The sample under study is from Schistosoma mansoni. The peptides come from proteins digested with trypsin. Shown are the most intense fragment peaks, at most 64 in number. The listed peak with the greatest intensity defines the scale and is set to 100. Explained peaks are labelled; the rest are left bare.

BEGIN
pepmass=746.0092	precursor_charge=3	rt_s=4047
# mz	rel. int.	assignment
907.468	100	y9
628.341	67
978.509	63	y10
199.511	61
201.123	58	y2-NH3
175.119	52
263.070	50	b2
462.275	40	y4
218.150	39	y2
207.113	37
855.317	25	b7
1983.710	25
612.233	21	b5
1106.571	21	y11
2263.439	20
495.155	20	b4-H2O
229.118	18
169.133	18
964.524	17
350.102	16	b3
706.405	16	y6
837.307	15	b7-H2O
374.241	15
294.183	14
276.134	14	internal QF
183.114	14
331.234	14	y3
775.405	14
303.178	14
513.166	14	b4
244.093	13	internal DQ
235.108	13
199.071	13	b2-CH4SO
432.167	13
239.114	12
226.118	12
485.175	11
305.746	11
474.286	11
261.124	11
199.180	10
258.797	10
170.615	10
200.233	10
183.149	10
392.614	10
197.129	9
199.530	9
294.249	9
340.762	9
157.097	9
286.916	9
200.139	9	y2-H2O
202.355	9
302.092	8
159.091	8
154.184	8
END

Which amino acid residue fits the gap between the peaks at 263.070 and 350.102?
Here the gap is 87.032, a match for serine (S) with its residue mass of 87.032.

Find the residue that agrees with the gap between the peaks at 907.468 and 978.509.
The residue mass of alanine (A) is 71.037, which matches the gap of 71.041.

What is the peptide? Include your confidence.
M[+15.9949]DSYVDQFQQAGGSMIMLAK
How sure: 99%
Alternatives: none close

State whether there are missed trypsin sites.
Missed cleavages: none.

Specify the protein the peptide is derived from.
fumarate hydratase (G4VB23), residues 473 to 492; number of other genes with the same peptide: 1.

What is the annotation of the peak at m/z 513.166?
That's b4 at m/z 513.166, in other words the first 4 residues (MDSY), charge 1+.